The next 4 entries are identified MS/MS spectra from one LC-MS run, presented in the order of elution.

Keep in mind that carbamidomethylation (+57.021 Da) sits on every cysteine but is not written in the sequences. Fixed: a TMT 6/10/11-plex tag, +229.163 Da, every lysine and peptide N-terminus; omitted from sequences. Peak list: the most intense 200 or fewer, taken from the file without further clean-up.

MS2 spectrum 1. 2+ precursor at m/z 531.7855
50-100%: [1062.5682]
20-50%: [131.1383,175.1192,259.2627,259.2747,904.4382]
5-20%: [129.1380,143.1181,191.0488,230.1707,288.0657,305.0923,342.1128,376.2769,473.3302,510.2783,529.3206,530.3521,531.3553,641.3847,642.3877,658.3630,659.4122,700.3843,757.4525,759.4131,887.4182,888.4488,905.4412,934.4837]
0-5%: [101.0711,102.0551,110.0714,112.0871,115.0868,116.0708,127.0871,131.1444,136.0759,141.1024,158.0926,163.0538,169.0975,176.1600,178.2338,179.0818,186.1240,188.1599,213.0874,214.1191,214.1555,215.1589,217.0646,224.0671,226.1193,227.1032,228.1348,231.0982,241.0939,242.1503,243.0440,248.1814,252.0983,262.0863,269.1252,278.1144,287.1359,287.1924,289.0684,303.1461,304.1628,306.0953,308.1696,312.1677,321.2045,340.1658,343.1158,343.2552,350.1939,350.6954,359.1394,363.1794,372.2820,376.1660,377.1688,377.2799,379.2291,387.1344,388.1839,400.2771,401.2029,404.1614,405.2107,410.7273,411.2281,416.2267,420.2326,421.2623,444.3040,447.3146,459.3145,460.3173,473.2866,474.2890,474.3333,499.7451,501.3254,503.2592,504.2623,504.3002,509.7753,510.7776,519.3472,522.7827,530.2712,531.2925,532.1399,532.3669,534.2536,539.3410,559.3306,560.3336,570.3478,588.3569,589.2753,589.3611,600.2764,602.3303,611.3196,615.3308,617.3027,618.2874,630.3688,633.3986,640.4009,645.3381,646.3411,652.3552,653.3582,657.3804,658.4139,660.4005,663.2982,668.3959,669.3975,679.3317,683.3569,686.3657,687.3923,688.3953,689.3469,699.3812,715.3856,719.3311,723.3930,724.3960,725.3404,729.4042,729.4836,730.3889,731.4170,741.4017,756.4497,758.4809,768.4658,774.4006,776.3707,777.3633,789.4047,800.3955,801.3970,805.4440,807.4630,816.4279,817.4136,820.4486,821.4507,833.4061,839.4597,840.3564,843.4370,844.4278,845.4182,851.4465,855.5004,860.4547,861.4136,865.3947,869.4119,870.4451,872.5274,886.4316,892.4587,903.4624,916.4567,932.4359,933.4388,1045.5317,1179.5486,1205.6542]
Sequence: GLEETER
Estimated confidence: 90%
Matched peaks: 102.0551 imm E | 112.0871 imm R-NH3 | 129.1380 reporter | 131.1383 reporter | 131.1444 reporter | 158.0926 y1-NH3+ | 175.1192 y1+ | 230.1707 tag ion | 287.1359 y2-NH3+ | 287.1924 b1+ | 304.1628 y2+ | 372.2820 a2+ | 388.1839 y3-NH3+ | 400.2771 b2+ | 405.2107 y3+ | 501.3254 a3+ | 522.7827 precursor-H2O++ | 529.3206 b3+ | 534.2536 y4+ | 630.3688 a4+ | 658.3630 b4+ | 663.2982 y5+ | 731.4170 a5+ | 741.4017 b5-H2O+ | 759.4131 b5+ | 860.4547 a6+ | 870.4451 b6-H2O+ | 888.4488 b6+ | 1062.5682 precursor+

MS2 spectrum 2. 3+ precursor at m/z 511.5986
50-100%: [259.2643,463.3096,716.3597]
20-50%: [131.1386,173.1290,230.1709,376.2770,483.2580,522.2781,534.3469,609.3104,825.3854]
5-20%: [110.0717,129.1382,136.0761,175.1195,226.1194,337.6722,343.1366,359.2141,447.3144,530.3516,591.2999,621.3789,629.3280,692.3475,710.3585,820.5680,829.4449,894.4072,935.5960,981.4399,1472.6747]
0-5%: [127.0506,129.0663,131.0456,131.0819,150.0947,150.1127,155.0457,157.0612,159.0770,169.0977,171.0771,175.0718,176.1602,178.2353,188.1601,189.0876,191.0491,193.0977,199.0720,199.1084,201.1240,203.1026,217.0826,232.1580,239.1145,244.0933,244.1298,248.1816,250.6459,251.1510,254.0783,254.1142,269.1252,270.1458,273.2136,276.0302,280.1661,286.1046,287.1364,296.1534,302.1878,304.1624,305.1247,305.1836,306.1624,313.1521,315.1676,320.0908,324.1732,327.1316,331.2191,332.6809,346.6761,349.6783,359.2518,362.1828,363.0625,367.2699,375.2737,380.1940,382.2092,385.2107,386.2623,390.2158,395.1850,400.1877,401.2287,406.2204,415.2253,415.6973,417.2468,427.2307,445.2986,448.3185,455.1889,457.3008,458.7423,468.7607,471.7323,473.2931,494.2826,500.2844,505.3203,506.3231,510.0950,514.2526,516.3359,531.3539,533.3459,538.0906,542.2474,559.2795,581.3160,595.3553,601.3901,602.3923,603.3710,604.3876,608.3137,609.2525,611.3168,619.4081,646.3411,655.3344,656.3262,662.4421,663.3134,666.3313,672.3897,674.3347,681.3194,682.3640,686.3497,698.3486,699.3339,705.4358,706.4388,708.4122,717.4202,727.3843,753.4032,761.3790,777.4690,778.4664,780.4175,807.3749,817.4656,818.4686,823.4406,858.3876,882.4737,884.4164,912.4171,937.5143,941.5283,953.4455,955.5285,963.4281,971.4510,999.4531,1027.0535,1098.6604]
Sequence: EYSTDSSASK
Estimated confidence: 99%
Matched peaks: 129.1382 reporter | 131.1386 reporter | 136.0761 imm Y | 230.1709 tag ion | 232.1580 y2++ | 302.1878 y4-H2O++ | 331.2191 a1+ | 359.2141 b1+ | 359.2518 y1-NH3+ | 376.2770 y1+ | 445.2986 y2-H2O+ | 463.3096 y2+ | 494.2826 a2+ | 516.3359 y3-H2O+ | 522.2781 b2+ | 534.3469 y3+ | 581.3160 a3+ | 591.2999 b3-H2O+ | 603.3710 y4-H2O+ | 609.3104 b3+ | 621.3789 y4+ | 682.3640 a4+ | 692.3475 b4-H2O+ | 708.4122 y5+ | 710.3585 b4+ | 807.3749 b5-H2O+ | 823.4406 y6+ | 825.3854 b5+ | 894.4072 b6-H2O+ | 912.4171 b6+ | 971.4510 a7+ | 981.4399 b7-H2O+ | 999.4531 b7+

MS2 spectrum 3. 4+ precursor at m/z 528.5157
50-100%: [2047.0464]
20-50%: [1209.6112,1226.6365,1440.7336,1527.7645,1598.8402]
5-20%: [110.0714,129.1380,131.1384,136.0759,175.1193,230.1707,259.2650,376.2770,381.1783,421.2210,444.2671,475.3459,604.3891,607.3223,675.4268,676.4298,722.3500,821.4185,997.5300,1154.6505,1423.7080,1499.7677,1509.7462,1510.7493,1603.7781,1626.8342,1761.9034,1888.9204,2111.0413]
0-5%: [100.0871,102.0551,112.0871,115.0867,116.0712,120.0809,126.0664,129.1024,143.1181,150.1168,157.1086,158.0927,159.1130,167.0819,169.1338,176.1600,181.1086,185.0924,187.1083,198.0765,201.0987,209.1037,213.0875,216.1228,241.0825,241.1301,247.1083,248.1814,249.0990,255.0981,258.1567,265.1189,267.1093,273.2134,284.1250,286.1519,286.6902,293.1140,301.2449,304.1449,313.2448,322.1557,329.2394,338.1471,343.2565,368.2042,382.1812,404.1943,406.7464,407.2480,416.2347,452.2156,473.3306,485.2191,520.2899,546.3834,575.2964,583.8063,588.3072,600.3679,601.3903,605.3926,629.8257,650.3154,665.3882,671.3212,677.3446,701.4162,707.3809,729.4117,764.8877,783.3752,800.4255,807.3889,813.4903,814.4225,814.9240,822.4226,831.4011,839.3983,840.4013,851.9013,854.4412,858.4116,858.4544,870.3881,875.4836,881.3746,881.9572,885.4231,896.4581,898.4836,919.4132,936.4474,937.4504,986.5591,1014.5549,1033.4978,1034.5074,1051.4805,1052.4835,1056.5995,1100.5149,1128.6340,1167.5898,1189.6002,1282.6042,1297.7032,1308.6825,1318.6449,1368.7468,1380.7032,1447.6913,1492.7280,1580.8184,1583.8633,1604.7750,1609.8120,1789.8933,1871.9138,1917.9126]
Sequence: VDREERPDVDSVYM[Oxidation]R
Estimated confidence: 99%
Matched peaks: 102.0551 imm E | 112.0871 imm R-NH3 | 129.1380 reporter | 131.1384 reporter | 136.0759 imm Y | 157.1086 y1-H2O+ | 158.0927 y1-NH3+ | 175.1193 y1+ | 230.1707 tag ion | 258.1567 y2-CH4SO+ | 301.2449 a1+ | 304.1449 y2-H2O+ | 322.1557 y2+ | 329.2394 b1+ | 421.2210 b5-NH3++ | 444.2671 b2+ | 485.2191 y3+ | 520.2899 y4-CH4SO+ | 600.3679 b3+ | 607.3223 y5-CH4SO+ | 671.3212 y5+ | 701.4162 a4+ | 722.3500 y6-CH4SO+ | 729.4117 b4+ | 821.4185 y7-CH4SO+ | 822.4226 y7-CH4SO+ isotope | 858.4544 b5+ | 885.4231 y7+ | 936.4474 y8-CH4SO+ | 937.4504 y8-CH4SO+ isotope | 986.5591 a6+ | 997.5300 b6-NH3+ | 1014.5549 b6+ | 1033.4978 y9-CH4SO+ | 1034.5074 y9-CH4SO+ isotope | 1189.6002 y10-CH4SO+ | 1209.6112 b8-NH3+ | 1226.6365 b8+ | 1308.6825 b9-NH3+ | 1318.6449 y11-CH4SO+ | 1423.7080 b10-NH3+ | 1440.7336 b10+ | 1447.6913 y12-CH4SO+ | 1499.7677 a11+ | 1509.7462 b11-H2O+ | 1510.7493 b11-H2O+ isotope | 1527.7645 b11+ | 1598.8402 a12+ | 1603.7781 y13-CH4SO+ | 1604.7750 y13-CH4SO+ isotope | 1609.8120 b12-NH3+ | 1626.8342 b12+ | 1761.9034 a13+ | 1789.8933 b13+ | 2111.0413 precursor+

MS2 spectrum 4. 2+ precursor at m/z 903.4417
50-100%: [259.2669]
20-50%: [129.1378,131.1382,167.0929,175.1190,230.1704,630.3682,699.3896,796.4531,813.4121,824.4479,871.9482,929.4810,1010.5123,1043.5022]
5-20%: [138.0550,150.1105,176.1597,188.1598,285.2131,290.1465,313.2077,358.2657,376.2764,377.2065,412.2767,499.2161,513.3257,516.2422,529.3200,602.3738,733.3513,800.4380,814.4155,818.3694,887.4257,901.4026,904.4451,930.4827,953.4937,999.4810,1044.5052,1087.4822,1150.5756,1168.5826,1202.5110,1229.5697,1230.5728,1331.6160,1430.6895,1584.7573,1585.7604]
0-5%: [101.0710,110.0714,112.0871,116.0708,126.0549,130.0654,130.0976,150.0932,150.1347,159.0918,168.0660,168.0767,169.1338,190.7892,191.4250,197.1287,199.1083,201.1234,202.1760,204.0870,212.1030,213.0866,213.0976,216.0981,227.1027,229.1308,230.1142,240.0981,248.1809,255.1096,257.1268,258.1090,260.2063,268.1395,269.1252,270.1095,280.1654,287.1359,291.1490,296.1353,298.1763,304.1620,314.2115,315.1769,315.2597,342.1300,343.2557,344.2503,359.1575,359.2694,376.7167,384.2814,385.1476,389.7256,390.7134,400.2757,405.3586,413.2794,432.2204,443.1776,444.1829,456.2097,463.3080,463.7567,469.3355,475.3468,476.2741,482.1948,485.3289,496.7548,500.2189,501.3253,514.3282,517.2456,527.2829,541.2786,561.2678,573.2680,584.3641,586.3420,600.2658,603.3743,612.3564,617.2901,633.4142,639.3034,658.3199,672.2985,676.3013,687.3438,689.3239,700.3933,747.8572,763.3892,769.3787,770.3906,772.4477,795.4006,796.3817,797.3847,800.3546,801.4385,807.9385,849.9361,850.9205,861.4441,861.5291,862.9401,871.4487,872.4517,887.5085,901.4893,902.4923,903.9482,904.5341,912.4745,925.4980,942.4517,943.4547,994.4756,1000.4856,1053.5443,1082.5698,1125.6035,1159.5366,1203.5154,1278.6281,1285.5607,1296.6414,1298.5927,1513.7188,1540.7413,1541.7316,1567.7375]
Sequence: M[Oxidation]VTADTEPVTPEDR
Estimated confidence: 99%
Matched peaks: 112.0871 imm R-NH3 | 129.1378 reporter | 131.1382 reporter | 175.1190 y1+ | 230.1704 tag ion | 290.1465 y2+ | 291.1490 y2+ isotope | 377.2065 b1+ | 412.2767 b2-CH4SO+ | 413.2794 b2-CH4SO+ isotope | 476.2741 b2+ | 499.2161 y4-NH3+ | 500.2189 y4-NH3+ isotope | 513.3257 b3-CH4SO+ | 514.3282 b3-CH4SO+ isotope | 516.2422 y4+ | 517.2456 y4+ isotope | 584.3641 b4-CH4SO+ | 600.2658 y5-NH3+ | 617.2901 y5+ | 699.3896 b5-CH4SO+ | 700.3933 b5-CH4SO+ isotope | 763.3892 b5+ | 795.4006 y7-H2O+ | 796.3817 y7-NH3+ | 797.3847 y7-NH3+ isotope | 800.4380 b6-CH4SO+ | 801.4385 b6-CH4SO+ isotope | 813.4121 y7+ | 814.4155 y7+ isotope | 871.4487 precursor-CH4SO++ | 929.4810 b7-CH4SO+ | 930.4827 b7-CH4SO+ isotope | 942.4517 y8+ | 943.4547 y8+ isotope | 1043.5022 y9+ | 1044.5052 y9+ isotope | 1125.6035 b9-CH4SO+ | 1229.5697 y11+ | 1230.5728 y11+ isotope

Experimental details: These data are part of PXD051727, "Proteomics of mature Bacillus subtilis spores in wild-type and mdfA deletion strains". The sample derives from Bacillus subtilis PY79. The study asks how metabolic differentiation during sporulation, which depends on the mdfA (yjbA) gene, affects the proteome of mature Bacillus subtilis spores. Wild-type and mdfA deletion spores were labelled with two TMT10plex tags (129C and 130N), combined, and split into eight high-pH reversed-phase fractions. Enzyme used for proteolysis: trypsin. Source instrument: Orbitrap Fusion.